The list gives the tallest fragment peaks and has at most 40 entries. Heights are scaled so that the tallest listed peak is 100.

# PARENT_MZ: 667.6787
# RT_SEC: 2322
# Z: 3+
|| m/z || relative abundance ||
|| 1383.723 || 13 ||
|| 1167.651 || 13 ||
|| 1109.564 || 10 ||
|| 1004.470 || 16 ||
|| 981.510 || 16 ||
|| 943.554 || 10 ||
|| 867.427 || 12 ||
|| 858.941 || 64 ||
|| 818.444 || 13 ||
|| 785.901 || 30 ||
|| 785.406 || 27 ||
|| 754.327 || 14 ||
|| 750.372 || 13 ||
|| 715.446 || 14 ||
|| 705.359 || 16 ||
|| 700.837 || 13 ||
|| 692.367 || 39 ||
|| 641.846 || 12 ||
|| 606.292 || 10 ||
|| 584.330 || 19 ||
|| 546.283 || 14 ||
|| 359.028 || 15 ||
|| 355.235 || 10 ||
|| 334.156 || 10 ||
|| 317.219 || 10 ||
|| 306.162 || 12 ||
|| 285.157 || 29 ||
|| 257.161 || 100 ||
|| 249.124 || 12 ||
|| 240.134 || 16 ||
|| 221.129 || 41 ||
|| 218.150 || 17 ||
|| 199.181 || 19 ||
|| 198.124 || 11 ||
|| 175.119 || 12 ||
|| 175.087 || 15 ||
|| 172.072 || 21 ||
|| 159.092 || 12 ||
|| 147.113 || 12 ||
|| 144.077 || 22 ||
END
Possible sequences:
1) [Carbamidomethyl]-NIFWTDSHLDRIEVAK (90%)
Formula: C90H137N25O27
Theoretical neutral mass: 2000.0116 Da
Intensity explained: 62%
Order taken from the database: S7-H8, L9-D10, R11-E13
Marked peaks: 144.077 a1; 147.113 y1; 159.092 imm. W; 172.072 b1; 218.150 y2; 257.161 a2; 285.157 b2; 306.162 int. FW-CO; 317.219 y3; 334.156 int. FW; 584.330 y10²⁺; 641.846 y11²⁺; 692.367 y12²⁺; 715.446 y6; 785.406 y13²⁺; 785.901 y13²⁺ isotope; 858.941 y14²⁺; 943.554 y8; 1167.651 y10; 1383.723 y12

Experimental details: Organism: Sus scrofa domesticus. Recorded for this sample: material: decellularized heart extracellular matrix hydrogel. The protease used was trypsin. Fragmentation by HCD; spectra measured on Q Exactive HF.